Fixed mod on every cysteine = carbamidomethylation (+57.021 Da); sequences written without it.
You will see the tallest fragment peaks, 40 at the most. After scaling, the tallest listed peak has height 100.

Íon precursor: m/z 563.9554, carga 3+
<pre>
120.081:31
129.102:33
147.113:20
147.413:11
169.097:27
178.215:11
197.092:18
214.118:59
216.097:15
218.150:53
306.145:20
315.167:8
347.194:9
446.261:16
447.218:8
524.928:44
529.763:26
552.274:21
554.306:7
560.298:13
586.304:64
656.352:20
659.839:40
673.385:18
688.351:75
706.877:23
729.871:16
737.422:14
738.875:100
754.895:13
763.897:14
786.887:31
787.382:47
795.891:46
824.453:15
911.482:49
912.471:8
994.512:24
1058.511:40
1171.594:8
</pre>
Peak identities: {"147.113": "y1", "218.150": "y2", "347.194": "y3", "446.261": "y4", "737.422": "y6", "824.453": "y7", "911.482": "y8", "1058.511": "y9", "529.763": "y9^2", "1171.594": "y10", "586.304": "y10^2", "659.839": "y11^2", "688.351": "y12^2", "738.875": "y13^2", "795.891": "y14^2", "214.118": "b2", "315.167": "b3", "129.102": "y1-H2O", "994.512": "y9-CH4SO", "554.306": "y10-CH4SO^2", "656.352": "y12-CH4SO^2", "706.877": "y13-CH4SO^2", "729.871": "y13-H2O^2", "763.897": "y14-CH4SO^2", "786.887": "y14-H2O^2", "787.382": "y14-NH3^2", "197.092": "b2-NH3", "216.097": "int. NT", "306.145": "int. TGF", "120.081": "imm. F", "912.471": "y8+i"}
Peptide: VNTGFLM[Oxidation]SSYKVEAK - high
Modified residues: oxidation on M7
Elemental formula: C75H120N18O24S
Error: +0.0 ppm
Backbone bonds with an ion: 13 of 14
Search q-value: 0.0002
Observed mass: 1688.844 Da
Order not fixed by the main ion series: Y10-K11

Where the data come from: Sample conditions: run type: standard; material: synthetic tryptic peptide pool. MS2 spectra: HCD, acquired on Orbitrap Fusion ETD. Origin: chemical peptide synthesis.